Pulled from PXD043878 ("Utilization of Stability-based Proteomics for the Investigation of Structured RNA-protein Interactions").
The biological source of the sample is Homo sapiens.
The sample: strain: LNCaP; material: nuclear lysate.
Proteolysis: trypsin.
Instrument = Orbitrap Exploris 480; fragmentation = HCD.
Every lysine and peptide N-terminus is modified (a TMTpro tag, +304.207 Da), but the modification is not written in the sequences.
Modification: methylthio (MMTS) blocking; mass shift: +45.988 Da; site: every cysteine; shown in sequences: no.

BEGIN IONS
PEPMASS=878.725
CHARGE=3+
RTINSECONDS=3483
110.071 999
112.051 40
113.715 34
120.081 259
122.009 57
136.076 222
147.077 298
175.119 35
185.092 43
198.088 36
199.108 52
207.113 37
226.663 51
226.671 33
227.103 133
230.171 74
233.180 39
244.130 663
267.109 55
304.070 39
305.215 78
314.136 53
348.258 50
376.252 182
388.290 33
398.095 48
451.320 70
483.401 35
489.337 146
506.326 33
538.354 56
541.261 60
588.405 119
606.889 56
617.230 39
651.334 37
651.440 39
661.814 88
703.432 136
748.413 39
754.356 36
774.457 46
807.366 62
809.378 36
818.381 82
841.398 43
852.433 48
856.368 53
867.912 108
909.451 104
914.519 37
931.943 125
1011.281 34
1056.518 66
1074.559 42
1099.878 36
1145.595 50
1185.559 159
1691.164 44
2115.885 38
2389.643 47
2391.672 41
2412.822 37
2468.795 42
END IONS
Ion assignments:
147.077 → y1
244.130 → y2
376.252 → b1
489.337 → b2
588.405 → b3
703.432 → b4
852.433 → b5
909.451 → b6
1056.518 → b7
1185.559 → b8
661.814 → b9++
818.381 → b12++
867.912 → b13++
931.943 → b14++
227.103 → y2-NH3
809.378 → b12-H2O++
348.258 → a1
185.092 → internal PS
267.109 → internal EH
314.136 → internal PSE
541.261 → internal PSEVQ
110.071 → Imm-H
120.081 → Imm-F
305.215 → whole tag
Likeliest peptide: AIVDCGFEHPSEVQHECIPQ
Match confidence: firm, 99%
Mods: only the fixed ones
Elemental formula: C106[13C]7H173N27[15N]2O35S4
Monoisotopic mass: 2633.1707 Da
Backbone bonds with an ion: 14 of 19